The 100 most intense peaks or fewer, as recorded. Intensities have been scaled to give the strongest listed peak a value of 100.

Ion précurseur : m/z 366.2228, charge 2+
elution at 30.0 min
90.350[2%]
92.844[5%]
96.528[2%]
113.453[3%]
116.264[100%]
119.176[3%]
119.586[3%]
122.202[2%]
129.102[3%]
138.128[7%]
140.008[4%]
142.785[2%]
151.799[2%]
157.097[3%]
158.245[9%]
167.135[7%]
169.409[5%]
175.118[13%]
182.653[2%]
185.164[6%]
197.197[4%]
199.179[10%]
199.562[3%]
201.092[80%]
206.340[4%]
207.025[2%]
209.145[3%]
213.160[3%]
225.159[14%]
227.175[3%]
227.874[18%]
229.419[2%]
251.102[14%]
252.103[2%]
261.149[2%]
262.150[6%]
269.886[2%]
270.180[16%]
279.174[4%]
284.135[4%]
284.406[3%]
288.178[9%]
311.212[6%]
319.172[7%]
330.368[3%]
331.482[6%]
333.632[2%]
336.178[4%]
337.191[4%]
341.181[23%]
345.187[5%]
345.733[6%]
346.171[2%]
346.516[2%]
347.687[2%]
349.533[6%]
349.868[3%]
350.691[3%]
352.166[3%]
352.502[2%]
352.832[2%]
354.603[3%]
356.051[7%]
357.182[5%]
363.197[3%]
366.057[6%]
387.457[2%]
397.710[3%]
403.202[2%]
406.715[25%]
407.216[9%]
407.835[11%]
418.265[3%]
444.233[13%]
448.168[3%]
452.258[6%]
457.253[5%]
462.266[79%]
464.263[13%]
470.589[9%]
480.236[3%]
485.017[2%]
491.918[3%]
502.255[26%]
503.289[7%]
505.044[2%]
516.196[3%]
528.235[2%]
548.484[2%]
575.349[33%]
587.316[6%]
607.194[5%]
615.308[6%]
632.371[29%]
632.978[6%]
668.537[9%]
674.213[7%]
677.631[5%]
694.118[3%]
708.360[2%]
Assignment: VGLVTSR 99%
PTMs: none | Intensity explained: 24% | Cleavages seen: 6 of 6 | Cleavage: one end was not made by the enzyme
Ion assignments:
129.102,a(2)
157.097,b(2)
175.118,y(1)
262.150,y(2)
270.180,b(3)
279.174,y(5)-H2O++
288.178,y(5)++
345.187,y(3)-H2O
346.171,y(3)-NH3
363.197,y(3)
462.266,y(4)
575.349,y(5)
632.371,y(6)

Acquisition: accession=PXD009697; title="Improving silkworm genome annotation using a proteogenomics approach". In terms of species, the sample is from Bombyx mori. Proteins were subjected to digestion with trypsin. Mass spectrometer used: LTQ Orbitrap.